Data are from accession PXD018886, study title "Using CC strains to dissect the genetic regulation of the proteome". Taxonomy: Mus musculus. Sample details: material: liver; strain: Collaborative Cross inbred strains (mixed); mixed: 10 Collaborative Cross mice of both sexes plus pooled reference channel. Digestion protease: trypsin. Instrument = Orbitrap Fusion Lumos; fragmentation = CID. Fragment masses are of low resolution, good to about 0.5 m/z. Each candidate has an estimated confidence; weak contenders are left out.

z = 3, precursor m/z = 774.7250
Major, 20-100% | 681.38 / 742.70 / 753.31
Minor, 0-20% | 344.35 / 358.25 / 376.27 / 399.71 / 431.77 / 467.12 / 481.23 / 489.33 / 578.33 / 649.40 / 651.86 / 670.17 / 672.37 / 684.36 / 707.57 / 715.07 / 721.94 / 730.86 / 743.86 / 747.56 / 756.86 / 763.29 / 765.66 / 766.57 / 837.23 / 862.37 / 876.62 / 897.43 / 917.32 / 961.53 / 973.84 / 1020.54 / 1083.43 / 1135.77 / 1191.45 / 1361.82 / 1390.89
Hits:
#1 [+229.1629]-YNAHM[+15.9949]VPEDGSLNC[+57.0215]LK[+229.1629]	secure
Mass error: -0.8 ppm; Explained intensity: 42%; Cleavages seen: 9 of 15; Taxon: Mus musculus; Stretches of unproven order: Y1-A3, H4-M5, P7-D9, G10-S11
Marked peaks: y1 = 376.27, b5 2+ = 431.77, b6 2+ = 481.23, y2 = 489.33, b3 = 578.33, y3 = 649.40, b9 2+ = 651.86, y10 2+ = 681.38, b11-H2O 2+ = 715.07, y11-H2O 2+ = 721.94, y11 2+ = 730.86, y4 = 763.29, b5 = 862.37, y5 = 876.62, b14 2+ = 917.32, b6 = 961.53, y7 = 1020.54, y10 = 1361.82